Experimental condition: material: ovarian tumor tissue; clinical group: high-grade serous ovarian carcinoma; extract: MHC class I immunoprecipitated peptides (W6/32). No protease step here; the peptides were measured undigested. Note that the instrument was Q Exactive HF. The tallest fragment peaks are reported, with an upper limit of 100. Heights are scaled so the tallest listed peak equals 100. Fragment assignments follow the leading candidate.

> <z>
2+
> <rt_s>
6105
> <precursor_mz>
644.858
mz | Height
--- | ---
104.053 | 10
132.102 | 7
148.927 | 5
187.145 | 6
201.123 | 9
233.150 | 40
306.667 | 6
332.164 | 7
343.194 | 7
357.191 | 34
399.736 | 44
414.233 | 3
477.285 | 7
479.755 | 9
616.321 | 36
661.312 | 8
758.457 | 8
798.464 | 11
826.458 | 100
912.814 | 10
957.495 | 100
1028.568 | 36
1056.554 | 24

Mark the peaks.
y1 +L 132.102 | y2 +T 233.150 | b5 616.321 | b6^2 +P 357.191 | b7 +I 826.458 | b8 +M 957.495 | a7 798.464 | int(VT) 201.123 | int(MVT) 332.164 | immonium M 104.053

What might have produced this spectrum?
TPRFNPIMVTL
Probability correct: 0.99

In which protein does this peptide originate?
TGF-beta-activated kinase 1 and MAP3K7-binding protein 2 (TAB2, Q9NYJ8), residues 171 to 181.